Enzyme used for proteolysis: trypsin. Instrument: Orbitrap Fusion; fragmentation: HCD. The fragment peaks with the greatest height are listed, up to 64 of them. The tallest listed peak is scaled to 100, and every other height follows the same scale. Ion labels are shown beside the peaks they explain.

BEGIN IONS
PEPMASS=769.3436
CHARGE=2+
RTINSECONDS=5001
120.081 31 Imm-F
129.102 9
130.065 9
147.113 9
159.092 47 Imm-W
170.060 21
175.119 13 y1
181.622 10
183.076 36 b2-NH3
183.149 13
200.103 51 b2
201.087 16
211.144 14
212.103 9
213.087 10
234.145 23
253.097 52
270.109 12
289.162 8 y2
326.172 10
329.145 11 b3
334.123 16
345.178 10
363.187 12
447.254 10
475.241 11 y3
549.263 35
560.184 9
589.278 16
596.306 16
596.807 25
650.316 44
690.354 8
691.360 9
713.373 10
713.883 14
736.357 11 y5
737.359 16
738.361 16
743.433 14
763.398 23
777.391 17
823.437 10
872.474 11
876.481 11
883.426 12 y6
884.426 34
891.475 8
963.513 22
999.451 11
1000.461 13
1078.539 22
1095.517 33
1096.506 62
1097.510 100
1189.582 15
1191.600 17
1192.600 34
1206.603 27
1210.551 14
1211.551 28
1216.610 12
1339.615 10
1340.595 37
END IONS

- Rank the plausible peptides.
    AQENPDFFNWNR	99%

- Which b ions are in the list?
  b2 and b3.

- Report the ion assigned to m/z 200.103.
  That peak, m/z 200.103, is b2: the first 2 residues (AQ), charge 1+.

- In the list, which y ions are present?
  y1, y2, y3, y5 and y6.